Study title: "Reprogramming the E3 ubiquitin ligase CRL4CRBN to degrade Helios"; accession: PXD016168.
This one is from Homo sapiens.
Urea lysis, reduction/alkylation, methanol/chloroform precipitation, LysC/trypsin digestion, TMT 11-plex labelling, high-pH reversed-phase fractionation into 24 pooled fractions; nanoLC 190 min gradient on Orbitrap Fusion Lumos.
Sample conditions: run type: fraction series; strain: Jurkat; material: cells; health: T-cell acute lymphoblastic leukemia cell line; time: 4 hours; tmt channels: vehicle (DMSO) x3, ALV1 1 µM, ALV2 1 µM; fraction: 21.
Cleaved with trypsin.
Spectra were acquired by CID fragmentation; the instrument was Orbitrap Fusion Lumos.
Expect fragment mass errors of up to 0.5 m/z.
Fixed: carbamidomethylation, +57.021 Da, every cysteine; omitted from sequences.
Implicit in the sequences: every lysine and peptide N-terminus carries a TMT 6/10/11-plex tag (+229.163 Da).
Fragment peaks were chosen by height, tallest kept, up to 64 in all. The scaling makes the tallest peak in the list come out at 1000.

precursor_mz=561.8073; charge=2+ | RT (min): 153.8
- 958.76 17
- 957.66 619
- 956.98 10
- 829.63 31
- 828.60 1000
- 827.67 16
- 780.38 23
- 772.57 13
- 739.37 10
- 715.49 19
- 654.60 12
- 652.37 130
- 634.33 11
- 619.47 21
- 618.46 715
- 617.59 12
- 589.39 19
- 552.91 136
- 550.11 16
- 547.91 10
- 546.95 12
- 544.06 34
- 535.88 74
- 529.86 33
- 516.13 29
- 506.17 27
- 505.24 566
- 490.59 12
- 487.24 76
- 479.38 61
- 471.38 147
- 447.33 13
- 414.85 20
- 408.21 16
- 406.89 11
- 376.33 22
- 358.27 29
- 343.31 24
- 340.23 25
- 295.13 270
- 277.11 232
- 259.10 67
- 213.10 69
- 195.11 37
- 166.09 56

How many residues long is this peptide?
A total of 7 residues.

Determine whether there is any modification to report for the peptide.
Yes, it has oxidation on M7.

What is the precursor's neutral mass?
Mass (neutral) 1121.600 Da, computed as (m/z − 1.00728) × 2.

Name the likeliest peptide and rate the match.
1. IQFPIEM[Oxidation] (very high, 99%)

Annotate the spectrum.
166.09 = y1, 277.11 = y2-H2O, 295.13 = y2, 343.31 = b1, 408.21 = y3, 471.38 = b2, 487.24 = y4-H2O, 505.24 = y4, 506.17 = y4 M+1, 552.91 = precursor-H2O++, 618.46 = b3, 619.47 = b3 M+1, 652.37 = y5, 715.49 = b4, 780.38 = y6, 828.60 = b5, 829.63 = b5 M+1, 957.66 = b6, 958.76 = b6 M+1

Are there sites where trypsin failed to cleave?
Missed sites: 0.

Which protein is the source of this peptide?
Cytoplasmic FMR1-interacting protein 1 (CYFIP1, Q7L576), residues 636 to 642 (other genes whose proteins hold it: 1).